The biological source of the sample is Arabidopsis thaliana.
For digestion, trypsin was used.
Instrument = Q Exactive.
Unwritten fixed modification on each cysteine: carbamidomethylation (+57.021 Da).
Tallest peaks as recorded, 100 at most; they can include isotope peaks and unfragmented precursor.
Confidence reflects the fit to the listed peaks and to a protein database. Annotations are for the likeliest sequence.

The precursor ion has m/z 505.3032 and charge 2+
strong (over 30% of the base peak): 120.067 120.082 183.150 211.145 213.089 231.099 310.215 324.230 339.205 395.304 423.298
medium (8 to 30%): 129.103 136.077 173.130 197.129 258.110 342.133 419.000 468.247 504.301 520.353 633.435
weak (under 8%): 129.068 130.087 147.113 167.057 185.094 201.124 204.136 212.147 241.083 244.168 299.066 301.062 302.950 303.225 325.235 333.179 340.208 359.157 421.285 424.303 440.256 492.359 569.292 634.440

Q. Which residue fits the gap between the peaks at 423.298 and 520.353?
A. The separation is 97.055, consistent with proline (P) at residue mass 97.053.

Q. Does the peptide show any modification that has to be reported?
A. Nope.

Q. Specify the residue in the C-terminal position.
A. T, threonine.

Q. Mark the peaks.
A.
m/z 120.067: y1
m/z 183.150: a2
m/z 197.129: int VP
m/z 211.145: b2
m/z 212.147: b2+i
m/z 231.099: y2-H2O
m/z 258.110: int QE
m/z 310.215: int PLV
m/z 324.230: b3
m/z 325.235: b3+i
m/z 339.205: int PIQ
m/z 340.208: int PIQ+i
m/z 359.157: y3-H2O
m/z 395.304: a4
m/z 423.298: b4
m/z 424.303: b4+i
m/z 468.247: int PIQE
m/z 492.359: a5
m/z 520.353: b5
m/z 569.292: y5-H2O
m/z 633.435: b6
m/z 634.440: b6+i

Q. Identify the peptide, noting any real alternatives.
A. {"LPLVPIQET": "99%"}

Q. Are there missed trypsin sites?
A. Zero.

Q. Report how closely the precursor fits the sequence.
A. m/z (calc) = 505.3001; error = +6.2 ppm.